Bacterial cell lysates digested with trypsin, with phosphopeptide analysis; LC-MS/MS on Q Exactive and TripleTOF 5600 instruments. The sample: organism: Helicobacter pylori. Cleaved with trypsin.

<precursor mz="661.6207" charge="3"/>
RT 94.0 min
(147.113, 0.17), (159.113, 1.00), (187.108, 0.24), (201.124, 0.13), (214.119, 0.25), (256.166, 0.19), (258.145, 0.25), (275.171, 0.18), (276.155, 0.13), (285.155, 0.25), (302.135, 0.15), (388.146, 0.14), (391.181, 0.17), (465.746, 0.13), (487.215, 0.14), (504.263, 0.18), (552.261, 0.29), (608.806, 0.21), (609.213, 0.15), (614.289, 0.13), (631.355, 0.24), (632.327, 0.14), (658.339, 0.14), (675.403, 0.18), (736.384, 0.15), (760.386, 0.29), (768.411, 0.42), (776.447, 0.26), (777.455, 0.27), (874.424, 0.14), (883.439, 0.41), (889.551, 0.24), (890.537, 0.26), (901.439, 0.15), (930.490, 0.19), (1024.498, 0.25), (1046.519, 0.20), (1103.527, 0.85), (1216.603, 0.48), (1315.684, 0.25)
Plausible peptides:
1. TDYDNLEEENQQLDEK: 99%
Theoretical neutral mass: 1981.8389 Da | Precursor mass error: +0.7 ppm | Residues whose order the peaks leave open: T1-N5, L6-E9
What each peak is: {"147.113": "y1", "258.145": "y2-H2O", "276.155": "y2", "391.181": "y3", "504.263": "y4", "609.213": "b5", "632.327": "y5", "760.386": "y6", "874.424": "y7"}